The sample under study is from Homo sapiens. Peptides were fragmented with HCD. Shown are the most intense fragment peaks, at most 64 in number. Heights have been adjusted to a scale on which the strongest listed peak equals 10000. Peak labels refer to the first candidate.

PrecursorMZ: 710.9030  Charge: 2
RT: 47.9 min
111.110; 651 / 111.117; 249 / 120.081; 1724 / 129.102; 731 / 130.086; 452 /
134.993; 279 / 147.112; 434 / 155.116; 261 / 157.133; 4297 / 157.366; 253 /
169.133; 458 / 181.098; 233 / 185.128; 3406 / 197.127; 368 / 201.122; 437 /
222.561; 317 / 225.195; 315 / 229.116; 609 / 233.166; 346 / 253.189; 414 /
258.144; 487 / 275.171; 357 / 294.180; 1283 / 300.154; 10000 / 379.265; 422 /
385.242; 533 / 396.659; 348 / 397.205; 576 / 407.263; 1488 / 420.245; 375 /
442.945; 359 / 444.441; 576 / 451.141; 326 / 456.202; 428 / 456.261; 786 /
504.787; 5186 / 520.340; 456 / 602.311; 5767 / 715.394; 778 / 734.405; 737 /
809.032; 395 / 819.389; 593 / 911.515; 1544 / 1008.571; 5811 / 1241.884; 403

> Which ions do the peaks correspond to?
b3 300.154
y9 1008.571
y5 602.311
y9²⁺ 504.787
a2 157.133
b2 185.128
y8 911.515
internal LPPV 407.263
internal PPV 294.180
y8²⁺ 456.261
y6 715.394
y1-H2O 129.102
internal ID 229.116
y2-NH3 258.144
internal PV-CO 169.133
y1-NH3 130.086
internal ID-CO 201.122
y1 147.112
internal PV 197.127
y2 275.171

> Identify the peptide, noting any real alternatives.
AIDLPPVIPTEQK
Match probability: 99%

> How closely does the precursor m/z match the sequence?
Theoretical m/z 710.9059; mass error -4.1 ppm.